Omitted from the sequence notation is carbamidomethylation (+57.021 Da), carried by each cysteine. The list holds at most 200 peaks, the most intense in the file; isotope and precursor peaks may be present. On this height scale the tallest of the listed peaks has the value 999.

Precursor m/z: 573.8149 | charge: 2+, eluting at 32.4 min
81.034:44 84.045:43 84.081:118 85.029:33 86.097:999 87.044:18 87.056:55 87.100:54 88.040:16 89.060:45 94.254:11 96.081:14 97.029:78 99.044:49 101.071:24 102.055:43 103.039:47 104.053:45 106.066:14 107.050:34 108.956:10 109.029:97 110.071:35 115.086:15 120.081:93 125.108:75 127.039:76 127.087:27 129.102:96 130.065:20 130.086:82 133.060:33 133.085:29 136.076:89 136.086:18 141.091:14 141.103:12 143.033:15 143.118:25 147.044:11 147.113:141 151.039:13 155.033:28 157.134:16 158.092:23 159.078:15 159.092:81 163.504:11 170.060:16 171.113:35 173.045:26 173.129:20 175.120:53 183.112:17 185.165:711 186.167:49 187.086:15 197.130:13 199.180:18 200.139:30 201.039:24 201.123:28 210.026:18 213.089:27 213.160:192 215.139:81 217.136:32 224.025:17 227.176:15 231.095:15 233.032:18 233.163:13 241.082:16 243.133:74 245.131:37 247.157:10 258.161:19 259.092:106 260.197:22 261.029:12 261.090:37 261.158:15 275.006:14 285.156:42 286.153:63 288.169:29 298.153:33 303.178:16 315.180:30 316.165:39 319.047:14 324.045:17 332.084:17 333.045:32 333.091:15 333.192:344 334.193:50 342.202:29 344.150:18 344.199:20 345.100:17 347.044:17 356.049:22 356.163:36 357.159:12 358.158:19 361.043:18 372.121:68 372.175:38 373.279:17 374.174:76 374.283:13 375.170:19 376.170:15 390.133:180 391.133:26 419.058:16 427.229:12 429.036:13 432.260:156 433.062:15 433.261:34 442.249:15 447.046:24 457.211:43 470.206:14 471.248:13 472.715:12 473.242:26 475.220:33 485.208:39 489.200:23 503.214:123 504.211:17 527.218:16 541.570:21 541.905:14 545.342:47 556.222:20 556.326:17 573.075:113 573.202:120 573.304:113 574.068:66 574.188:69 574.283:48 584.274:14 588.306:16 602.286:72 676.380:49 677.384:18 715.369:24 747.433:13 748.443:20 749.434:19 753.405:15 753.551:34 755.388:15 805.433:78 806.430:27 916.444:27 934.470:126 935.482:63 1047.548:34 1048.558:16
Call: VLEEMIVWK - almost certain
Calculated monoisotopic mass: 1145.6155 Da; Precursor mass error: -0.2 ppm; Intensity explained: 60%; Cleavages seen: 8 of 8; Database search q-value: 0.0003; Protein match: T-complex protein 1 subunit theta (PF3D7_0214000, O96220); Position in protein: 139-147; Protein's organism: Plasmodium falciparum; Observed mass: 1145.615 Da; Stretches of unproven order: none
Fragment matches: L/I immonium 86.097; a2+ 185.165; y2+ 333.192; b2+ 213.160; int. EEM 390.133; y3+ 432.260; y1+ 147.113; y7+ 934.470; int. LEEM 503.214; K-NH3 immonium 84.081; int. EE 259.092; y1-H2O+ 129.102; y1-NH3+ 130.086; W immonium 159.092; int. LE-CO 215.139; y6+ 805.433; int. EMI 374.174; int. LE 243.133; b5+ 602.286; int. EEM-H2O 372.121; int. VW 286.153; L/I immonium 13C 87.100; y2+ 13C 334.193; a2+ 13C 186.167; y5+ 676.380; y4+ 545.342; M immonium 104.053; E immonium 102.055; E-H2O immonium 84.045; y2-NH3+ 316.165; int. LEE 372.175; int. MI 245.131; int. EM 261.090; int. EMI-H2O 356.163; y8+ 1047.548; y3+ 13C 433.261; int. MI-CO 217.136; y2-H2O+ 315.180; b3+ 342.202; y6+ 13C 806.430; int. EMIV 473.242; int. EEM 13C 391.133; b6+ 715.369; int. MIV 344.199; int. VW-CO 258.161; y5+ 13C 677.384; y8+ 13C 1048.558; int. EE-H2O 241.082; int. EE-CO 231.095; b5-H2O+ 584.274; b4+ 471.248

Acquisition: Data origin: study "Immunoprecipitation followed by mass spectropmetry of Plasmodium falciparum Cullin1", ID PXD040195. This one is from Plasmodium falciparum 3D7. Recorded for this sample: material: parasite lysate (asexual erythrocytic stages); genotype: GFP-expressing control; treatment: GFP-Trap immunoprecipitation; time: asynchronous culture; medium: RPMI 1640-albumax with human erythrocytes; extract: GFP-Trap eluate, in-gel tryptic digest. Digestion was done with trypsin. The peptide ions were fragmented by HCD; the mass spectrometer was Q Exactive HF.